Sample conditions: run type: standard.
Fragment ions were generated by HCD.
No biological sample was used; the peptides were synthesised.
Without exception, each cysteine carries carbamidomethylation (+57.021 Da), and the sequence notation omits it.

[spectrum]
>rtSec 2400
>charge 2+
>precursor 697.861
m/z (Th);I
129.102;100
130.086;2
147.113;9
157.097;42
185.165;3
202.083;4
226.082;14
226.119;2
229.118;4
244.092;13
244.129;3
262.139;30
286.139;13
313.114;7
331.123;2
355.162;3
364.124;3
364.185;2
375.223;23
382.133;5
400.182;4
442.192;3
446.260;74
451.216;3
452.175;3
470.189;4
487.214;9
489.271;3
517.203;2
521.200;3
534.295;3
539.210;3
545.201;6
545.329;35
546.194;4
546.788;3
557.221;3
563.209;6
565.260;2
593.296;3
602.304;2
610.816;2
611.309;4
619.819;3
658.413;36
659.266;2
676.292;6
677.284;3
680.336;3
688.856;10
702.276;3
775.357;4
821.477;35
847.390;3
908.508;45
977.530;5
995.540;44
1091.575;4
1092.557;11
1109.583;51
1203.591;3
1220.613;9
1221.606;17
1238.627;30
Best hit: GVENSSYLVALDK [99%]
Chemical formula: C61H99N15O22 | Calculated mass: 1393.7089 Da | Explained intensity: 89% | Bonds covered: 11 of 12 | Observed mass: 1393.707 Da | Order taken from the database: G1-V2
Peak assignments:
| m/z | ion |
|---|---|
| 129.102 | a2 |
| 446.260 | y4 |
| 1109.583 | y10 |
| 908.508 | y8 |
| 995.540 | y9 |
| 157.097 | b2 |
| 658.413 | y6 |
| 545.329 | y5 |
| 821.477 | y7 |
| 1238.627 | y11 |
| 262.139 | y2 |
| 375.223 | y3 |
| 1221.606 | y11-NH3 |
| 226.082 | internal EN-H2O |
| 286.139 | b3 |
| 244.092 | internal EN |
| 1092.557 | y10-NH3 |
| 688.856 | precursor-H2O 2+ |
| 1220.613 | y11-H2O |
| 147.113 | y1 |
| 487.214 | b5 |
| 313.114 | internal ENS-H2O |
| 977.530 | y9-H2O |
| 1091.575 | y10-H2O |
| 400.182 | b4 |
| 470.189 | b5-NH3 |
| 202.083 | internal NS |
| 229.118 | internal VE |
| 244.129 | y2-H2O |
| 619.819 | y11 2+ |
| 489.271 | y9-H2O 2+ |
| 557.221 | b6-NH3 |
| 451.216 | internal SSYL |
| 452.175 | internal NSSY |
| 130.086 | y1-NH3 |
| 364.185 | internal SYL |
| 331.123 | internal ENS |
| 610.816 | y11-H2O 2+ |